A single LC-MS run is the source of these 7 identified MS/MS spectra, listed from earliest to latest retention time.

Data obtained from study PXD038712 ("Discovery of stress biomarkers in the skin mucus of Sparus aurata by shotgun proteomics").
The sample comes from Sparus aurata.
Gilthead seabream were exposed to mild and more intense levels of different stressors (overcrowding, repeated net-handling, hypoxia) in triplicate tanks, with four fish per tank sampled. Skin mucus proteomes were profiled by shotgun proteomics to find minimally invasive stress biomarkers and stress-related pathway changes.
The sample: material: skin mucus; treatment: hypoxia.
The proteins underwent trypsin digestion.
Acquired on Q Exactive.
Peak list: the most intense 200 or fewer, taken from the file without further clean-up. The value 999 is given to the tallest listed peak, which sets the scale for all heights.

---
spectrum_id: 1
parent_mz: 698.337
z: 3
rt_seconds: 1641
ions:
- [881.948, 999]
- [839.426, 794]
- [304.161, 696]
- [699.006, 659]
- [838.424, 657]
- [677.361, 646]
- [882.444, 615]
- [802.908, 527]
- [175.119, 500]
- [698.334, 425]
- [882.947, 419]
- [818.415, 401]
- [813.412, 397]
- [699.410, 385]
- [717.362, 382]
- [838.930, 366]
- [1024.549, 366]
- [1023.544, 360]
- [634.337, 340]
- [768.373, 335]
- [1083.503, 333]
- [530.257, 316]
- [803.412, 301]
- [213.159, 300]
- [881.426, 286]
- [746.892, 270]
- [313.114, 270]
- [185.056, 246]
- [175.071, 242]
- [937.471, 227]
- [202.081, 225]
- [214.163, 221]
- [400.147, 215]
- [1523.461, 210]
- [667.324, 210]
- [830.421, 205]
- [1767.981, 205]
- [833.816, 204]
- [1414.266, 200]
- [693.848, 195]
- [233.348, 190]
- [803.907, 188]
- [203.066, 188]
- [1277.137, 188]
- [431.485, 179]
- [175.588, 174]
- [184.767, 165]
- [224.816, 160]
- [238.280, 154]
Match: DSQSANHSSRPLPSVPEER
Match confidence: almost certain, 99%
Elemental formula: C85H137N29O33
Calculated monoisotopic mass: 2091.9934 Da
Bond coverage: 10 of 18
Peak annotations:
ion	m/z
a2	175.071
y1	175.119
b2-H2O	185.056
b2	203.066
y2	304.161
b3-H2O	313.114
b4-H2O	400.147
y4	530.257
y12^2	677.361
precursor^3	698.334
y14^2	802.908
y14^2 M+1	803.412
y14^2 M+2	803.907
y7	813.412
y15^2	838.424
y15^2 M+1	838.930
y16^2	881.948
y16^2 M+1	882.444
y16^2 M+2	882.947
y17-NH3^2	937.471
y9	1023.544
y9 M+1	1024.549

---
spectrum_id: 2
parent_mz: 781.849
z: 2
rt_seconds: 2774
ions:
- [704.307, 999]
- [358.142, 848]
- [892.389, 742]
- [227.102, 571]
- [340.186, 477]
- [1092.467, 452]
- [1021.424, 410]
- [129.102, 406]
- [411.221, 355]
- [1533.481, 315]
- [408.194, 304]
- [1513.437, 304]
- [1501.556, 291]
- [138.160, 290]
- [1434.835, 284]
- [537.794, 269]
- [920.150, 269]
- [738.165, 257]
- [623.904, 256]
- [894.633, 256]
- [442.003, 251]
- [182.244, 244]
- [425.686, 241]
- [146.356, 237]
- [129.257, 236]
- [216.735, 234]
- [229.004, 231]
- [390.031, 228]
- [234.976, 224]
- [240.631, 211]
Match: MPELAESTPEEDSK
Match confidence: highly likely, 90%
Elemental formula: C64H103N15O28S
Calculated monoisotopic mass: 1561.6818 Da
Bond coverage: 5 of 13
Peak annotations:
ion	m/z
y1-H2O	129.102
int. PEL	340.186
b3	358.142
int. PELA	411.221
y6	704.307
y8	892.389
y9	1021.424
y10	1092.467

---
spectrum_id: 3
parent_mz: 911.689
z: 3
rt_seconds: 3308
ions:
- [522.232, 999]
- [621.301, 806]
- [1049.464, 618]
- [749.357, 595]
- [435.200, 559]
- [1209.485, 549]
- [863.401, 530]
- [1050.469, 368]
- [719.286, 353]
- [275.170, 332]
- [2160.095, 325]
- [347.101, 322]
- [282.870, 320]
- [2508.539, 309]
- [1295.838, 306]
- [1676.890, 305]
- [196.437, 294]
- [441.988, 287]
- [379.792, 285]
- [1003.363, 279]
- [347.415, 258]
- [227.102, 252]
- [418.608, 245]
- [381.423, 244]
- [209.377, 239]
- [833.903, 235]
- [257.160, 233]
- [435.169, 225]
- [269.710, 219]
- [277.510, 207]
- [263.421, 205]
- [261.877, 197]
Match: FDPETEC[+57.0215]QEEC[+57.0215]VC[+57.0215]GENGAVSC[+57.0215]QK
Match confidence: highly likely, 90%
Elemental formula: C107H165N31O45S4
Calculated monoisotopic mass: 2732.0459 Da
Bond coverage: 9 of 22
Peak annotations:
ion	m/z
int. PE	227.102
y2-H2O	257.160
y2	275.170
int. C[+57.0215]GE	347.101
y3	435.200
y4	522.232
y5	621.301
b6	719.286
y7	749.357
y8	863.401
y10	1049.464
y10 M+1	1050.469
y11	1209.485

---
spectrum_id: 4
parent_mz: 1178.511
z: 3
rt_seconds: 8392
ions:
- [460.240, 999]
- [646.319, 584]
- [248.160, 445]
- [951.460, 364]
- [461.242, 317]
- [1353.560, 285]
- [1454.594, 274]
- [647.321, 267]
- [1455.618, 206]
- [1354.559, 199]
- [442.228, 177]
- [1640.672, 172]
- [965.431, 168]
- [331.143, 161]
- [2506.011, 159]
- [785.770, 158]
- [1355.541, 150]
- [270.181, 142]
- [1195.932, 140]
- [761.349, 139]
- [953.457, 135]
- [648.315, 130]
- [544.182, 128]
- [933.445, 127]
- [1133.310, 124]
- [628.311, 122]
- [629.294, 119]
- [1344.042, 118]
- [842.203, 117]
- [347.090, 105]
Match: IVGIGYNSM[+15.9949]PNGC[+57.0215]DGQLTWTGSEDGFDWPDTK
Match confidence: highly likely, 90%
Elemental formula: C153H221N39O54S2
Calculated monoisotopic mass: 3532.5188 Da
Bond coverage: 10 of 31
Peak annotations:
ion	m/z
y2	248.160
b3	270.181
y4-H2O	442.228
y4	460.240
y4 M+1	461.242
int. PNGC[+57.0215]D	544.182
y5-H2O	628.311
y5-NH3	629.294
y5	646.319
y5 M+1	647.321
y6	761.349
b9-H2O	933.445
b9	951.460
y8	965.431
y12	1353.560
y12 M+1	1354.559
y13	1454.594
y14	1640.672

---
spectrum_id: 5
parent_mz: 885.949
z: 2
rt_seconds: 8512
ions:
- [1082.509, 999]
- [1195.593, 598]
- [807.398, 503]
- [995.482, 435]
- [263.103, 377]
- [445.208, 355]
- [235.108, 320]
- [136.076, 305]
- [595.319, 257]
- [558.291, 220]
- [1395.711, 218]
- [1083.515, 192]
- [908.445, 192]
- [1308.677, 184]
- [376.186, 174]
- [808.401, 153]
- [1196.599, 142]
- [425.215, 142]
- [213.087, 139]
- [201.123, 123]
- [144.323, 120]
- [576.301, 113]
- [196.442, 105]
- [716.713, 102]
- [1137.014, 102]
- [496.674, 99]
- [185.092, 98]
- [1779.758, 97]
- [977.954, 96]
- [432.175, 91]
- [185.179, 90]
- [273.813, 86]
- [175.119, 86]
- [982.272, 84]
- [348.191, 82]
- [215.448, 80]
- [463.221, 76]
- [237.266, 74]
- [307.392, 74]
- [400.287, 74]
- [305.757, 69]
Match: DFISLLSSTPDAVSYR
Match confidence: almost certain, 99%
Elemental formula: C79H123N19O27
Calculated monoisotopic mass: 1769.8836 Da
Bond coverage: 11 of 15
Peak annotations:
ion	m/z
immonium Y	136.076
y1	175.119
int. PD-CO	185.092
int. IS	201.123
int. PD	213.087
a2	235.108
b2	263.103
a3	348.191
b3	376.186
y3	425.215
b4-H2O	445.208
b4	463.221
b5-H2O	558.291
b5	576.301
y5	595.319
y7	807.398
y7 M+1	808.401
y8	908.445
y9	995.482
y10	1082.509
y10 M+1	1083.515
y11	1195.593
y11 M+1	1196.599
y12	1308.677
y13	1395.711

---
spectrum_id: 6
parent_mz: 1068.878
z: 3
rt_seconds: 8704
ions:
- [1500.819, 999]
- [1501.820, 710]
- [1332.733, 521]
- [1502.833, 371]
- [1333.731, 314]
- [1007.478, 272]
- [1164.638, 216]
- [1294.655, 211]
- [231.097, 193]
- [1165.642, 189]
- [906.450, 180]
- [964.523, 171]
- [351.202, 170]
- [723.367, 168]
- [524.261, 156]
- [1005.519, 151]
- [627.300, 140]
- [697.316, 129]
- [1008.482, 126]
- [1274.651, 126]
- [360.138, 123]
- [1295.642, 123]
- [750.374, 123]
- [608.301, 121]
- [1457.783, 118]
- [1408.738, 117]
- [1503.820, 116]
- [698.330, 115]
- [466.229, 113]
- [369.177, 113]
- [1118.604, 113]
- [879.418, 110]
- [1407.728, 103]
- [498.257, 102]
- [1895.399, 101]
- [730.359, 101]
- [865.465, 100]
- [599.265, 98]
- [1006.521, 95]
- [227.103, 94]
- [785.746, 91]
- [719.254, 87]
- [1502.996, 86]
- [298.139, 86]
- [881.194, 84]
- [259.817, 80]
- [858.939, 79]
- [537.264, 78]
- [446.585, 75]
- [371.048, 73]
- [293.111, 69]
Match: AAPAPAEAAEQPAVTEEAPAPASLVDLLYWR
Match confidence: highly likely, 90%
Elemental formula: C145H222N36O46
Calculated monoisotopic mass: 3203.6139 Da
Bond coverage: 11 of 30
Peak annotations:
ion	m/z
int. TE	231.097
int. PAE	298.139
int. TEE	360.138
int. APAE	369.177
int. PAPAE	466.229
int. PAVTE	498.257
y3	524.261
int. PAPAEA	537.264
b7	608.301
int. PAVTEE	627.300
b9	750.374
y6	865.465
b10	879.418
y7	964.523
b11	1007.478
b11 M+1	1008.482
y9	1164.638
y9 M+1	1165.642
b14	1274.651
y11	1332.733
y11 M+1	1333.731
y13	1500.819
y13 M+1	1501.820
y13 M+2	1502.833

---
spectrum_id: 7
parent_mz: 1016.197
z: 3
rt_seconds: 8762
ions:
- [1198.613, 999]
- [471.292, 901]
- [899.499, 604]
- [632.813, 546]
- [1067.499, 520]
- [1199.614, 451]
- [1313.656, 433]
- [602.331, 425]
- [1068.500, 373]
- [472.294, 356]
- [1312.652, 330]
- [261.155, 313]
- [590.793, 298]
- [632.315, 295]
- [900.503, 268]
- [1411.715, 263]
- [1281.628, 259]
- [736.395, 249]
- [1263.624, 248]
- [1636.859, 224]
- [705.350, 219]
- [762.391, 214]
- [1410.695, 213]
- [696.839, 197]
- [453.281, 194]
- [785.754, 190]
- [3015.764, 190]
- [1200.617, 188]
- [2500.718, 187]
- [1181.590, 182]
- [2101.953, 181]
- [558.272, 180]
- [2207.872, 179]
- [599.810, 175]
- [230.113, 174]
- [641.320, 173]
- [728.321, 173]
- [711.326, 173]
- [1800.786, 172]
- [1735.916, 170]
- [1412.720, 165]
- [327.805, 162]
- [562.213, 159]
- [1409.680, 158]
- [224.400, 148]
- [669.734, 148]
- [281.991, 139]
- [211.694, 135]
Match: DGIHSLLESDLTQLLVNPSDPTVMPLNK
Match confidence: highly likely, 90%
Elemental formula: C133H220N34O45S
Calculated monoisotopic mass: 3045.5693 Da
Bond coverage: 12 of 27
Peak annotations:
ion	m/z
int. TQ	230.113
y2	261.155
y4-H2O	453.281
y4	471.292
y4 M+1	472.294
b11^2	590.793
y11^2	599.810
y5	602.331
b12-H2O^2	632.315
b12^2	641.320
b13-NH3^2	696.839
b13^2	705.350
b7	736.395
y8	899.499
y8 M+1	900.503
b10	1067.499
b10 M+1	1068.500
y11-NH3	1181.590
y11	1198.613
y11 M+1	1199.614
y11 M+2	1200.617
b12-H2O	1263.624
b12	1281.628
y12	1312.652
y12 M+1	1313.656
b13	1409.680
b13 M+1	1410.695
y13	1411.715
y13 M+1	1412.720